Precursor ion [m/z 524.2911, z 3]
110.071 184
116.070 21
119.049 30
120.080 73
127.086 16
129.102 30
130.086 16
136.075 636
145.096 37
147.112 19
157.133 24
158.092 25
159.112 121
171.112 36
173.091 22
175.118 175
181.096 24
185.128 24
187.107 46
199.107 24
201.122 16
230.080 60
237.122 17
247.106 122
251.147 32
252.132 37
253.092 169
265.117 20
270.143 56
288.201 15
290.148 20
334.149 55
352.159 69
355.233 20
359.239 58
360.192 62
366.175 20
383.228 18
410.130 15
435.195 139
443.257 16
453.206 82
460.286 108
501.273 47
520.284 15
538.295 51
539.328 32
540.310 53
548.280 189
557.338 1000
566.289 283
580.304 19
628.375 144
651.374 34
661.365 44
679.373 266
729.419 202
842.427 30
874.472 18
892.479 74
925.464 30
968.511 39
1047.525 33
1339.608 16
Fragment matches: 110.071 is Imm-H | 136.075 is Imm-Y | 145.096 is internal TA-CO | 157.133 is internal AI-CO | 158.092 is y1-NH3+ | 171.112 is internal PT-CO | 173.091 is internal TA | 175.118 is y1+ | 181.096 is internal PT-H2O | 185.128 is internal AI | 199.107 is internal PT | 201.122 is internal VT | 237.122 is internal YT-CO | 247.106 is internal YT-H2O | 252.132 is internal TAP-H2O | 253.092 is b2+ | 265.117 is internal YT | 270.143 is internal TAP | 288.201 is y2+ | 334.149 is b3-H2O+ | 352.159 is b3+ | 359.239 is y3+ | 383.228 is internal PTAI | 435.195 is b4-H2O+ | 443.257 is y4-NH3+ | 453.206 is b4+ | 460.286 is y4+ | 538.295 is a5+ | 539.328 is y5-H2O+ | 540.310 is y5-NH3+ | 548.280 is b5-H2O+ | 557.338 is y5+ | 566.289 is b5+ | 628.375 is y6+ | 651.374 is y12-NH3++ | 661.365 is b6-H2O+ | 679.373 is b6+ | 729.419 is y7+ | 842.427 is b7+ | 874.472 is y8-H2O+ | 892.479 is y8+ | 925.464 is b8-H2O+
Top candidate: HDVTILYTAPTAIR - confident
Modified residues: none
Chemical formula: C71H115N19O21
Monoisotopic mass: 1569.8515 Da
Precursor error: -0.0 ppm
Matched intensity: 86%
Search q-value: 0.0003
Residues whose order the peaks leave open: H1-D2

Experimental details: The digest was prepared with trypsin. Which instrument? Q Exactive. Multiply charged fragments may be listed at their singly charged m/z, since the data were charge-deconvoluted.